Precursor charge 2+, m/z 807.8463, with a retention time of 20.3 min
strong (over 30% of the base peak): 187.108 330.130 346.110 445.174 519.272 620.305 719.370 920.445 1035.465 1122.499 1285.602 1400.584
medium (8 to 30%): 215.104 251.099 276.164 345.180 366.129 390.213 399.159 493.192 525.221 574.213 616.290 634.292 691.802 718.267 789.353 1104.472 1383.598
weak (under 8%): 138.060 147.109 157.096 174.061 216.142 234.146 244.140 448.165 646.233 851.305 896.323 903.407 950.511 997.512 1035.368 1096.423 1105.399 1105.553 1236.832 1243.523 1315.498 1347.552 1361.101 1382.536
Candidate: DVDYSDNSVTENTR
Probability: 0.99
Modifications: none; Precursor error: -1.5 ppm; Matched intensity: 56%; Cleavages seen: 10 of 13; Protein: phosphoenolpyruvate carboxykinase (ATP) (CEY00_Acc23864, A0A2R6Q0R1); Species: Actinidia chinensis; Measured neutral mass: 1613.678 Da; Stretches of unproven order: D1-V2, N7-S8, T13-R14
Interpreted peaks:
  276.164 y2
  390.213 y3
  620.305 y5
  719.370 y6
  920.445 y8
  1035.465 y9
  1122.499 y10
  1400.584 y12
  215.104 b2
  330.130 b3
  493.192 b4
  896.323 b8
  1096.423 b10
  903.407 y8-NH3
  1104.472 y10-H2O
  634.292 y11-H2O 2+
  691.802 y12-H2O 2+
  187.108 a2
  366.129 internal-DYS

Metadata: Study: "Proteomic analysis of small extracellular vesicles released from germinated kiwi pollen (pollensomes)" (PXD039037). Sample origin: Actinidia chinensis. EVs pelleted by ultracentrifugation (100000 g) from germination medium, lysed in RIPA, S-trap trypsin digestion, RP-HPLC (C18 microflow) on TripleTOF 6600+, data-dependent acquisition (Top 30). Conditions of this sample: material: extracellular vesicles from pollen; treatment: germinated pollen; medium: germination medium (10% sucrose, boric acid, calcium nitrate). Proteins were subjected to digestion with trypsin. MS instrument: TripleTOF 6600.